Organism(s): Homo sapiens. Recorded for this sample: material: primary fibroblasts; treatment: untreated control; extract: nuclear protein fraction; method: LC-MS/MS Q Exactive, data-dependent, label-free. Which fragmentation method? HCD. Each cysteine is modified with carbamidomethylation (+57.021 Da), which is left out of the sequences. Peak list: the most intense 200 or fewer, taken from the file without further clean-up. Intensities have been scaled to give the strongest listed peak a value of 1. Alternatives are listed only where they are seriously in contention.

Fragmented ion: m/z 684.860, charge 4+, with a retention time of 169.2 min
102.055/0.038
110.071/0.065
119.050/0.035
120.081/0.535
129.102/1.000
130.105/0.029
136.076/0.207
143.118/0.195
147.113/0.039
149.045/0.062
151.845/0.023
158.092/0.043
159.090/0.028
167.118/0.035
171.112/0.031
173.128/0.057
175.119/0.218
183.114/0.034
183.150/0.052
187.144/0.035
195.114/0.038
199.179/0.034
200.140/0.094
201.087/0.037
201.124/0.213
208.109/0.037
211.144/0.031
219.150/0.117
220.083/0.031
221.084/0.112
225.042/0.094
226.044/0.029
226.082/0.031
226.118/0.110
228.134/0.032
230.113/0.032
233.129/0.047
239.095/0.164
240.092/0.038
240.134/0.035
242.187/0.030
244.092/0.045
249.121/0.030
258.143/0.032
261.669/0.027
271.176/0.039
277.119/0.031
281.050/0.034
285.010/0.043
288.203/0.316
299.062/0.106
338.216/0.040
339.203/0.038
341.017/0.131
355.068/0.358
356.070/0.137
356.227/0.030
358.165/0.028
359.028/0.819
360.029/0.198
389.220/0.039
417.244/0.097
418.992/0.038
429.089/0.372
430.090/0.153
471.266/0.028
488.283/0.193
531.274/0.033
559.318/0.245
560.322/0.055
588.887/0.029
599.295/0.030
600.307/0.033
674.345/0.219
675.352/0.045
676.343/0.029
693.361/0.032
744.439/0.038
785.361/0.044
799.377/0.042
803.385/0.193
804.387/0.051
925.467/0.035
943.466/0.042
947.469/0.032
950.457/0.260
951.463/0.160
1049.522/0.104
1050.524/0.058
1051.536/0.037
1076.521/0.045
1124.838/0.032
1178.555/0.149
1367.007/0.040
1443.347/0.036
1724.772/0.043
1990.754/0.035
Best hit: KNLPYKVTQDELKEVFEDAAEIR via the M+1 peak
Probability: 50%
Other possibilities: KNLPYKVTQ[Deamidated]DELKEVFEDAAEIR (40%)
A deamidated peptide is hard to tell from a heavier isotope of the unmodified one.
Protein: Nucleolin (NCL, P19338); Position in protein: 398-420; Taxon: Homo sapiens
Fragment matches under the best match:
  175.12 y1
  288.20 y2
  417.24 y3
  488.28 y4
  559.32 y5
  674.35 y6
  803.39 y7
  950.46 y8
  1049.52 y9
  1178.56 y10
  356.23 b3
  744.44 b6
  158.09 y1-NH3
  271.18 y2-NH3
  226.12 b2-NH3
  338.22 b3-H2O
  339.20 b3-NH3
  389.22 PYK internal
  102.06 immonium E
  120.08 immonium F
  136.08 immonium Y
  560.32 y5 iso1
  675.35 y6 iso1
  804.39 y7 iso1
  951.46 y8 iso1
  1050.52 y9 iso1
  1051.54 y9 iso2